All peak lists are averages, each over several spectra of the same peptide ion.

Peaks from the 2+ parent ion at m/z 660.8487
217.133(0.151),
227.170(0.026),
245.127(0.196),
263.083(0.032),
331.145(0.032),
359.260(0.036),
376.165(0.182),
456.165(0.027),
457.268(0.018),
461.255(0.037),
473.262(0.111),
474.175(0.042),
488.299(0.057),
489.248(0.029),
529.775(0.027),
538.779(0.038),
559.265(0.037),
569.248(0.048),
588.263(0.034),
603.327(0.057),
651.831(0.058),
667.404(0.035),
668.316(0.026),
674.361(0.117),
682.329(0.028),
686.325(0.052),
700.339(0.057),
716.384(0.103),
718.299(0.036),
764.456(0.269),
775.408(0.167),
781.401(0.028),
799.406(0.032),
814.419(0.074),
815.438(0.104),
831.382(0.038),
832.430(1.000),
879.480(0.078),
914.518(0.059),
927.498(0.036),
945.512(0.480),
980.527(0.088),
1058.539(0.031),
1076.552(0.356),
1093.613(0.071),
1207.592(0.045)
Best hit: LMMIGTADEIVK
Certainty: near certain
Theoretical neutral mass: 1319.6829 Da
Cleavages seen: 9 of 11
Residues whose order the peaks leave open: I10-K12
Fragment assignments:
217.133(0.151) <a2>,
227.170(0.026) <n/a>,
245.127(0.196) <b2>,
263.083(0.032) <int(MM)>,
331.145(0.032) <n/a>,
359.260(0.036) <y3>,
376.165(0.182) <b3>,
456.165(0.027) <n/a>,
457.268(0.018) <n/a>,
461.255(0.037) <a4>,
473.262(0.111) <y9(2+)>,
474.175(0.042) <n/a>,
488.299(0.057) <y4>,
489.248(0.029) <b4>,
529.775(0.027) <y10-18(2+)>,
538.779(0.038) <y10(2+)>,
559.265(0.037) <n/a>,
569.248(0.048) <n/a>,
588.263(0.034) <n/a>,
603.327(0.057) <y5>,
651.831(0.058) <p-18(2+)>,
667.404(0.035) <n/a>,
668.316(0.026) <n/a>,
674.361(0.117) <y6>,
682.329(0.028) <n/a>,
686.325(0.052) <n/a>,
700.339(0.057) <b7-18>,
716.384(0.103) <n/a>,
718.299(0.036) <n/a>,
764.456(0.269) <n/a>,
775.408(0.167) <y7>,
781.401(0.028) <n/a>,
799.406(0.032) <n/a>,
814.419(0.074) <y8-18>,
815.438(0.104) <n/a>,
831.382(0.038) <n/a>,
832.430(1.000) <y8>,
879.480(0.078) <n/a>,
914.518(0.059) <n/a>,
927.498(0.036) <y9-18>,
945.512(0.480) <y9>,
980.527(0.088) <n/a>,
1058.539(0.031) <y10-18>,
1076.552(0.356) <y10>,
1093.613(0.071) <n/a>,
1207.592(0.045) <y11>

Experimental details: Material from Zea mays was analysed. Precursor fragmentation: CID.